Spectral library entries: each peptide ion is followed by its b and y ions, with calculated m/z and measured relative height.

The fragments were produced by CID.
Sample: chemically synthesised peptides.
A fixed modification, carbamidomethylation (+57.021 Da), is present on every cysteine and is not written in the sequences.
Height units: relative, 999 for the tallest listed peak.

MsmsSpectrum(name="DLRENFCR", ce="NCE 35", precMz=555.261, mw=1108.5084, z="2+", Mz=[175.119, 229.118, 314.656, 335.150, 385.219, 388.190, 441.206, 468.206, 482.218, 497.748, 514.262, 596.261, 628.305, 725.304, 775.373, 881.405, 935.404], rel=[8, 3, 1, 6, 7, 3, 23, 2, 8, 999, 12, 24, 5, 29, 15, 1, 15], label=["y_1", "b_2", "b_5^2", "y_2", "b_3", "b_6^2", "y_6^2", "b_7^2", "y_3", "y_7^2", "b_4", "y_4", "b_5", "y_5", "b_6", "y_6", "b_7"])

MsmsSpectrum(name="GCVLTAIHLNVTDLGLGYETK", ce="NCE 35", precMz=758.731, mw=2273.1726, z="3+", Mz=[218.059, 248.160, 270.637, 299.148, 317.128, 377.203, 384.200, 430.212, 440.742, 483.266, 498.256, 531.260, 540.266, 540.287, 548.780, 589.821, 597.288, 598.314, 602.297, 655.335, 697.858, 710.372, 711.877, 715.381, 767.393, 780.407, 836.949, 852.440, 867.964, 872.467, 880.477, 965.524, 995.504, 1014.017, 1079.567, 1096.552, 1109.083, 1178.635, 1195.620, 1279.683, 1309.663, 1394.710, 1422.747], rel=[54, 53, 24, 9, 205, 35, 7, 146, 44, 35, 31, 113, 535, 535, 159, 572, 999, 370, 128, 70, 509, 395, 231, 265, 838, 339, 524, 134, 619, 509, 258, 146, 251, 218, 79, 594, 35, 134, 89, 16, 10, 28, 19], label=["b_2", "y_2", "y_4^2", "y_5^2", "b_3", "y_3", "y_7^2", "b_4", "y_8^2", "b_9^2", "y_9^2", "b_5", "y_4", "b_10^2", "y_10^2", "b_11^2", "y_5", "y_11^2", "b_6", "y_12^2", "b_13^2", "y_6", "y_13^2", "b_7", "y_7", "y_14^2", "y_15^2", "b_8", "b_17^2", "y_16^2", "y_8", "b_9", "y_9", "b_19^2", "b_10", "y_10", "y_20^2", "b_11", "y_11", "b_12", "y_12", "b_13", "y_13"])

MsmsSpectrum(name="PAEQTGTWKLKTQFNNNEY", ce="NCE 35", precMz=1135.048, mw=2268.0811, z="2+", Mz=[425.167, 426.198, 500.248, 527.246, 539.210, 579.265, 584.267, 653.253, 671.362, 685.315, 735.391, 800.321, 843.418, 865.947, 871.394, 922.452, 922.968, 928.380, 979.990, 986.482, 999.489, 1029.427, 1044.511, 1051.003, 1086.521, 1112.573, 1157.522, 1240.668, 1270.606, 1341.716, 1398.701, 1469.775, 1584.781, 1616.843, 1685.828, 1730.886, 1742.850, 1843.897, 1844.929, 1958.972, 1971.956], rel=[14, 88, 7, 43, 70, 7, 60, 49, 14, 72, 18, 144, 56, 120, 161, 28, 284, 94, 370, 133, 205, 211, 999, 183, 82, 346, 361, 551, 292, 128, 253, 325, 168, 210, 36, 76, 109, 69, 70, 1, 7], label=["y_3", "b_4", "b_9^2", "b_5", "y_4", "y_9^2", "b_6", "y_5", "b_12^2", "b_7", "b_13^2", "y_6", "y_13^2", "b_15^2", "b_8", "y_15^2", "b_16^2", "y_7", "b_17^2", "y_16^2", "b_9", "y_8", "b_18^2", "y_17^2", "y_18^2", "b_10", "y_9", "b_11", "y_10", "b_12", "y_11", "b_13", "y_12", "b_14", "y_13", "b_15", "y_14", "y_15", "b_16", "b_17", "y_16"])

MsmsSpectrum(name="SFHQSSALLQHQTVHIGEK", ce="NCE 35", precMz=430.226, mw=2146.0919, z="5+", Mz=[147.113, 167.092, 195.111, 223.634, 228.134, 235.108, 250.616, 276.155, 292.164, 294.132, 304.503, 333.177, 337.648, 350.189, 372.167, 373.167, 392.222, 392.876, 412.876, 430.570, 446.261, 456.251, 468.265, 486.251, 489.244, 491.944, 500.225, 520.955, 522.267, 524.780, 549.965, 550.280, 567.953, 583.320, 587.257, 588.810, 592.651, 624.655, 638.338, 645.352, 667.669, 674.289, 682.388, 687.361, 701.894, 733.363, 737.412, 745.326, 780.928, 783.436, 851.426, 858.410, 888.474, 911.495, 971.495, 1030.537, 1048.553, 1176.612], rel=[88, 12, 9, 33, 42, 83, 37, 74, 52, 69, 26, 108, 62, 93, 99, 135, 58, 207, 179, 4, 134, 73, 918, 100, 30, 999, 129, 468, 76, 374, 142, 142, 77, 63, 215, 105, 24, 20, 17, 202, 14, 66, 14, 6, 108, 16, 12, 48, 3, 24, 1, 11, 10, 4, 2, 3, 3, 4], label=["y_1", "y_3^2", "y_5^3", "y_4^2", "y_6^3", "b_2", "b_4^2", "y_2", "y_5^2", "b_5^2", "y_8^3", "y_3", "b_6^2", "y_9^3", "b_3", "b_7^2", "y_7^2", "y_10^3", "b_11^3", "y_11^3", "y_4", "y_8^2", "y_12^3", "b_9^2", "b_13^3", "y_13^3", "b_4", "y_14^3", "b_14^3", "y_9^2", "y_15^3", "b_10^2", "b_15^3", "y_5", "b_5", "y_10^2", "y_16^3", "b_17^3", "y_17^3", "y_11^2", "b_18^3", "b_6", "y_6", "y_18^3", "y_12^2", "b_13^2", "y_13^2", "b_7", "y_14^2", "y_7", "b_15^2", "b_8", "y_16^2", "y_8", "b_9", "y_18^2", "y_9", "y_10"])

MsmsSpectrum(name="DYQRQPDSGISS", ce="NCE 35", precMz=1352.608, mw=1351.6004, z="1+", Mz=[407.156, 450.219, 563.257, 565.246, 662.299, 691.316, 788.369, 790.358, 903.396, 946.459, 990.428, 1047.449, 1074.517, 1160.533, 1237.581, 1247.565], rel=[5, 6, 80, 2, 33, 59, 230, 14, 897, 28, 26, 27, 24, 25, 999, 77], label=["b_3", "y_5", "b_4", "y_6", "y_7", "b_5", "b_6", "y_8", "b_7", "y_9", "b_8", "b_9", "y_10", "b_10", "y_11", "b_11"])

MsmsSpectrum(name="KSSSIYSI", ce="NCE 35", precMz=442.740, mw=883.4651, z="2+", Mz=[132.102, 195.603, 216.134, 219.134, 252.145, 303.166, 333.676, 377.193, 382.197, 390.198, 495.281, 503.282, 582.313, 666.346, 669.345, 753.378, 756.377], rel=[120, 1, 24, 622, 7, 21, 16, 191, 489, 38, 30, 626, 25, 999, 29, 837, 8], label=["y_1", "b_4^2", "b_2", "y_2", "b_5^2", "b_3", "b_6^2", "b_7^2", "y_3", "b_4", "y_4", "b_5", "y_5", "b_6", "y_6", "b_7", "y_7"])

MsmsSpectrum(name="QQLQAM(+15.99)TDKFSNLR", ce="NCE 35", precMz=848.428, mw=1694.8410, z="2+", Mz=[257.124, 288.203, 370.208, 402.246, 440.238, 489.278, 498.267, 564.279, 569.304, 604.292, 636.346, 647.808, 663.827, 704.830, 716.340, 720.369, 761.372, 764.441, 784.398, 817.387, 879.468, 932.414, 980.516, 1060.509, 1127.551, 1198.589, 1207.578, 1294.610, 1326.647, 1408.653, 1439.731, 1521.737, 1567.790], rel=[45, 47, 60, 34, 8, 172, 75, 22, 69, 25, 228, 43, 86, 45, 89, 503, 48, 464, 808, 999, 67, 54, 120, 27, 151, 183, 19, 39, 130, 10, 112, 43, 6], label=["b_2", "y_2", "b_3", "y_3", "y_7^2", "y_4", "b_4", "y_9^2", "b_5", "b_10^2", "y_5", "b_11^2", "y_11^2", "b_12^2", "b_6", "y_12^2", "b_13^2", "y_6", "y_13^2", "b_7", "y_7", "b_8", "y_8", "b_9", "y_9", "y_10", "b_10", "b_11", "y_11", "b_12", "y_12", "b_13", "y_13"])